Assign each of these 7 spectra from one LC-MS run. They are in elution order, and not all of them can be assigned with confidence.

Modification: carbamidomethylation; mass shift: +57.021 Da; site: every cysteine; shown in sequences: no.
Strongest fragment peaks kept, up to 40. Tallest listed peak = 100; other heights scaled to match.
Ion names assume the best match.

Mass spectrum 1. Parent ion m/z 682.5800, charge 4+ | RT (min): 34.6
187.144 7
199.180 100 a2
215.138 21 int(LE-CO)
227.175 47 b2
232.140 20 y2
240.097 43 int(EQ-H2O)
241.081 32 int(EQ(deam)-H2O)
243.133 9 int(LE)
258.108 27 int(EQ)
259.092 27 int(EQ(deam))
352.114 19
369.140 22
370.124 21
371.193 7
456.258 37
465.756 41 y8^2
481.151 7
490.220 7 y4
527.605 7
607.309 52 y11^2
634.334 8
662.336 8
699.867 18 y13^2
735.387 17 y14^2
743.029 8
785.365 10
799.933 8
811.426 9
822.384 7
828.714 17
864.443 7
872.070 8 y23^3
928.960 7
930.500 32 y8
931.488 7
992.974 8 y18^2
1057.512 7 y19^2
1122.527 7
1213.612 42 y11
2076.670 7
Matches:
- ILEQ(deam)EEEEEQAGKPGEPSKKEEGR: 45%
- ILEQEEEEEQ(deam)AGKPGEPSKKEEGR: 40%
- ILEQEEEEEQAGKPGEPSKKEEGR picked at isotope +1: 5%
Precursor neutral mass: 2726.291 Da

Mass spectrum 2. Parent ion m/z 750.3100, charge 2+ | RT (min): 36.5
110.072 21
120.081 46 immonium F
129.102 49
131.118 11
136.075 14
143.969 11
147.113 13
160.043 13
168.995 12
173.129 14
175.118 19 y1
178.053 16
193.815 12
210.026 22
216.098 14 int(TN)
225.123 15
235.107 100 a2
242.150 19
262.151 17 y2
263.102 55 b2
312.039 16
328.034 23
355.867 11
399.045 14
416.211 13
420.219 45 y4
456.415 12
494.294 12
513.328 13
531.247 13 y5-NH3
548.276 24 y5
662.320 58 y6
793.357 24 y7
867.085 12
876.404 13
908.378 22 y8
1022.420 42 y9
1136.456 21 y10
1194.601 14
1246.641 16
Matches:
- DFTNNDMNQGTSR: 99%
Modified residues: none | Error: -3.5 ppm | Precursor neutral mass: 1498.605 Da

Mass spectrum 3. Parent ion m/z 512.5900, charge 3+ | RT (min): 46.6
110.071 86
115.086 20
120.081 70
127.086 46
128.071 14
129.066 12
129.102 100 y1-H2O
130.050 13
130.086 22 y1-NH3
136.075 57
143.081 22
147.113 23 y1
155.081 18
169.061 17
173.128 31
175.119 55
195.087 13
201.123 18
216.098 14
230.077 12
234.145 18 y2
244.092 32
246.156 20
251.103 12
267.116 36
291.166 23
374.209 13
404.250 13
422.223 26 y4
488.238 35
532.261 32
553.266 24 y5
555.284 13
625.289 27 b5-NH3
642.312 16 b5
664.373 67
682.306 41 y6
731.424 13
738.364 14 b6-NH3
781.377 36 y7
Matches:
- (carb)-GRPCKIVEMSTSK: 90%
Modified residues: carbamylation on the N-terminus | Error: -7.4 ppm | Precursor neutral mass: 1534.748 Da

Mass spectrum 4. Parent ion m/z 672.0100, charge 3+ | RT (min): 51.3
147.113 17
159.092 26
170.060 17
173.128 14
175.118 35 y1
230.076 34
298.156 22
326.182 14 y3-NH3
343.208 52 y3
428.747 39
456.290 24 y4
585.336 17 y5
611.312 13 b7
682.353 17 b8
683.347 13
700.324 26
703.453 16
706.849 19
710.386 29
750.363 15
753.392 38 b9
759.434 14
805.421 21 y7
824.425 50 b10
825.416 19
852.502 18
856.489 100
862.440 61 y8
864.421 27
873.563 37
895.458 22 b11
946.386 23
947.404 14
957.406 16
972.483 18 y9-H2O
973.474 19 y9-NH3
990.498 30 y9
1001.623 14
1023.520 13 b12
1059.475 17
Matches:
- KGPEAAGAAAAQQGGYEIPAR picked at isotope +1: 90%
Modified residues: none | Precursor neutral mass: 2013.008 Da (M+1 peak)

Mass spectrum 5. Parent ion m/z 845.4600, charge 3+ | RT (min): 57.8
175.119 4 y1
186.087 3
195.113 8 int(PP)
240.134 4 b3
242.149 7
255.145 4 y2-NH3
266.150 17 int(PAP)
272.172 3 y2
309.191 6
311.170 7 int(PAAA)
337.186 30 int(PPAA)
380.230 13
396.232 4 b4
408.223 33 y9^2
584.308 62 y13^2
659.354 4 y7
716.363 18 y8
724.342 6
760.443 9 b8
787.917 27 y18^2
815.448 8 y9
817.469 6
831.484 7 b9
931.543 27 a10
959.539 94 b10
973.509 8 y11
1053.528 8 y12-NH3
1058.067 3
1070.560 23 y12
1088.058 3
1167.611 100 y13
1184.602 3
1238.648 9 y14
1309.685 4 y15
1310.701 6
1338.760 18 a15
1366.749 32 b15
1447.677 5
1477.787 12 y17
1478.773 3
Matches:
- AAPRPAPVAQPPAAAPPSAVGSSAAAPR picked at isotope +1: 90%
Modified residues: none | Precursor neutral mass: 2533.358 Da (M+1 peak)

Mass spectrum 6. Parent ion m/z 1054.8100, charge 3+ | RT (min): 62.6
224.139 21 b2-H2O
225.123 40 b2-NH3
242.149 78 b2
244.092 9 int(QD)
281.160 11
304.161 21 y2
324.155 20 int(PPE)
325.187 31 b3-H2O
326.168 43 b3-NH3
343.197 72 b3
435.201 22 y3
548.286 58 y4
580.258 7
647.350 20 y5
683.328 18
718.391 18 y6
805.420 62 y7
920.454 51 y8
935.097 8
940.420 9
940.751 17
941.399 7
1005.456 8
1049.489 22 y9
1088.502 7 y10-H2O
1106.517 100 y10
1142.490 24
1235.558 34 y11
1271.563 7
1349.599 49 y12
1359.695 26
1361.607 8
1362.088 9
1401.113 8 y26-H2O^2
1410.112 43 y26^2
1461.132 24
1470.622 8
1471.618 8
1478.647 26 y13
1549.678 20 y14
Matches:
- QLTPPEGSSKSEQDQAENEGEDSAVLMER picked at isotope +1: 85%
- another sequence or form: 15%
Modified residues: none | Precursor neutral mass: 3161.408 Da (M+1 peak)

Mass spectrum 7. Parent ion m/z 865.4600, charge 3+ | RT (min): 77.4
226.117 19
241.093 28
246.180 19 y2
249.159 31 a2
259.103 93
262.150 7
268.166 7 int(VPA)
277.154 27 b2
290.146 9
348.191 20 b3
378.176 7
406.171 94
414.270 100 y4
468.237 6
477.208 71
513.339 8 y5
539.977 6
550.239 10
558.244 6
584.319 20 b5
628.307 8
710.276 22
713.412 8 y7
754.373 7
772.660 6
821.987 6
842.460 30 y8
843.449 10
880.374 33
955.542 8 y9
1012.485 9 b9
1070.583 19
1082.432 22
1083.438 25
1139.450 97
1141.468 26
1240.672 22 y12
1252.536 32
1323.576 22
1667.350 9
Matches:
- LYAVHQEGNKNVGLDIEAEVPAVK picked at isotope +1: 80%
- LYAVHQEGNKN(deam)VGLDIEAEVPAVK: 5%
The extra dalton could be deamidation or an isotope peak.
Precursor neutral mass: 2593.358 Da (M+1 peak)

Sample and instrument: organism=Homo sapiens. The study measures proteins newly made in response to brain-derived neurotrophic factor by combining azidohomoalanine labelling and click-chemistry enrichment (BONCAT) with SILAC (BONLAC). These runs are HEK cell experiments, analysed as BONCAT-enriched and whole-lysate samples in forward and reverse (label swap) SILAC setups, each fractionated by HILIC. Conditions of this sample: material: cultured cells; fraction: HILIC fraction 14. Proteins were proteolysed with trypsin. Ion dissociation was performed by HCD.